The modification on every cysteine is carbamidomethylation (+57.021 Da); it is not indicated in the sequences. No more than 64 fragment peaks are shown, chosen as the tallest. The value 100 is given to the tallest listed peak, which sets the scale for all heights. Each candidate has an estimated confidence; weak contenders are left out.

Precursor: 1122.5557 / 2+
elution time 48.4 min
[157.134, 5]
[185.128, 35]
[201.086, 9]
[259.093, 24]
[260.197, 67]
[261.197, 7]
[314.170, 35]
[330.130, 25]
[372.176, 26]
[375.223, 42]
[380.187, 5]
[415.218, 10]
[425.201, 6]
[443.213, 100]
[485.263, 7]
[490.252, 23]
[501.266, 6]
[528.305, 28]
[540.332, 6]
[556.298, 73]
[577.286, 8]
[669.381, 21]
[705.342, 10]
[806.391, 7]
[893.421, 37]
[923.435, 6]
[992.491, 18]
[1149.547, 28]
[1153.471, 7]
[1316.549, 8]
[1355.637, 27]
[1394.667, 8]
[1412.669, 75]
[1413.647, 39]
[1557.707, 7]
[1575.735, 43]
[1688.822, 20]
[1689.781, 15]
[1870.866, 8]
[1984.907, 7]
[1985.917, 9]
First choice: LAEEIIYGPEHVSTGASN[Deamidated]DIK
Reliability: 99%
Elemental formula: C98H154N24O36; Monoisotopic mass: 2243.0958 Da; Precursor mass error: +0.5 ppm; Intensity explained: 86%; Bonds covered: 15 of 20; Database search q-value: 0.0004; Protein's organism: Escherichia coli; Neutral mass: 2243.097 Da; Order taken from the database: L1-A2, P9-H11, G15-A16, I20-K21
Fragment assignments:
[157.134, 5] (a2)
[185.128, 35] (b2)
[201.086, 9] (AE internal)
[259.093, 24] (EE internal)
[260.197, 67] (y2)
[261.197, 7] (unassigned)
[314.170, 35] (b3)
[330.130, 25] (AEE internal)
[372.176, 26] (EEI internal)
[375.223, 42] (y3)
[380.187, 5] (unassigned)
[415.218, 10] (a4)
[425.201, 6] (b4-H2O)
[443.213, 100] (b4)
[485.263, 7] (EEII internal)
[490.252, 23] (y4)
[501.266, 6] (unassigned)
[528.305, 28] (a5)
[540.332, 6] (unassigned)
[556.298, 73] (b5)
[577.286, 8] (y5)
[669.381, 21] (b6)
[705.342, 10] (y7)
[806.391, 7] (y8)
[893.421, 37] (y9)
[923.435, 6] (unassigned)
[992.491, 18] (y10)
[1149.547, 28] (unassigned)
[1153.471, 7] (unassigned)
[1316.549, 8] (unassigned)
[1355.637, 27] (y13)
[1394.667, 8] (y14-H2O)
[1412.669, 75] (y14)
[1413.647, 39] (unassigned)
[1557.707, 7] (y15-H2O)
[1575.735, 43] (y15)
[1688.822, 20] (y16)
[1689.781, 15] (unassigned)
[1870.866, 8] (unassigned)
[1984.907, 7] (b19)
[1985.917, 9] (b19 iso1)

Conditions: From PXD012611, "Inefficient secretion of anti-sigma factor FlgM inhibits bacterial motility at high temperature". Sample from Escherichia coli. Recorded for this sample: run type: fraction series; material: cells; pool: peptides of all growth temperatures (37°C and 42°C); extract: high pH reversed-phase peptide fraction. Protease used: trypsin. What were the spectra measured on? Q Exactive.